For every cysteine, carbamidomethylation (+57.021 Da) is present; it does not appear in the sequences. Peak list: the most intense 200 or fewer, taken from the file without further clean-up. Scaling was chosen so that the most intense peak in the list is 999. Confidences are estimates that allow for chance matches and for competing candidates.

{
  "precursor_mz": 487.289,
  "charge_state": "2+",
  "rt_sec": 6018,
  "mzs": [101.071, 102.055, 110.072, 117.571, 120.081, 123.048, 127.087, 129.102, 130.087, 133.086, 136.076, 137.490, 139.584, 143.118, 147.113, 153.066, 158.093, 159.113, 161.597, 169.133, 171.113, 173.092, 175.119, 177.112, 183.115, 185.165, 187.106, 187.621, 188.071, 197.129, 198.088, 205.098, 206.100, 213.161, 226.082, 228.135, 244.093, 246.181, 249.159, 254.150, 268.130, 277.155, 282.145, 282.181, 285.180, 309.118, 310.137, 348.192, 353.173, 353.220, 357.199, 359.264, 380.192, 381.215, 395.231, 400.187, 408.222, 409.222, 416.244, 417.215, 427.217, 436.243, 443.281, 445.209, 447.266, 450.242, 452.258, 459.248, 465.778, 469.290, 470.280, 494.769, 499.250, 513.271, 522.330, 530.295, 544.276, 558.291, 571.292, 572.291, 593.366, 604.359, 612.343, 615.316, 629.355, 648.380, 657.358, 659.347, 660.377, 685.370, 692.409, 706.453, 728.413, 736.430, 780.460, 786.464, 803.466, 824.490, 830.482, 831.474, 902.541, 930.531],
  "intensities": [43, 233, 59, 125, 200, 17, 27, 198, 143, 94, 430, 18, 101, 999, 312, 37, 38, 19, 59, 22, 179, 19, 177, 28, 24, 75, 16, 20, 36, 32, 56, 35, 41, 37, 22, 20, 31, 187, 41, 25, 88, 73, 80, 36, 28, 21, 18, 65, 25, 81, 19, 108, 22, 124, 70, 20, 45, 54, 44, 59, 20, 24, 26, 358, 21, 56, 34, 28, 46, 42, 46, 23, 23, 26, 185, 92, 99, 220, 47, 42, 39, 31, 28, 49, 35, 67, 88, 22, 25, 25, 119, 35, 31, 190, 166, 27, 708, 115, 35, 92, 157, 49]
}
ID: AVN(-17.03)LAYLVK
Conf.: high, 90%
PTMs: ammonia loss on N3; Chemical formula: C47H76N10O12; Calculated mass: 972.5644 Da; Matched intensity: 54%; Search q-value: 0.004; Precursor neutral mass: 972.563 Da
Fragment matches: [(129.102, "y1-H2O+"), (130.087, "y1-NH3+"), (136.076, "immonium Y"), (143.118, "a2+"), (147.113, "y1+"), (171.113, "b2+"), (185.165, "int. LV-CO"), (213.161, "int. LV"), (246.181, "y2+"), (249.159, "int. YL-CO"), (268.130, "b3+"), (277.155, "int. YL"), (282.145, "int. N(-17.03)LA"), (348.192, "int. LAY"), (353.220, "a4+"), (359.264, "y3+"), (381.215, "b4+"), (445.209, "int. N(-17.03)LAY"), (452.258, "b5+"), (522.330, "y4+"), (593.366, "y5+"), (615.316, "b6+"), (706.453, "y6+"), (803.466, "y7+"), (902.541, "y8+")]

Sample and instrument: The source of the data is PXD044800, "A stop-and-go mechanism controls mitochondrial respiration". Organism of origin: Saccharomyces cerevisiae. Protein cleavage by trypsin. Acquired on Orbitrap Exploris 480.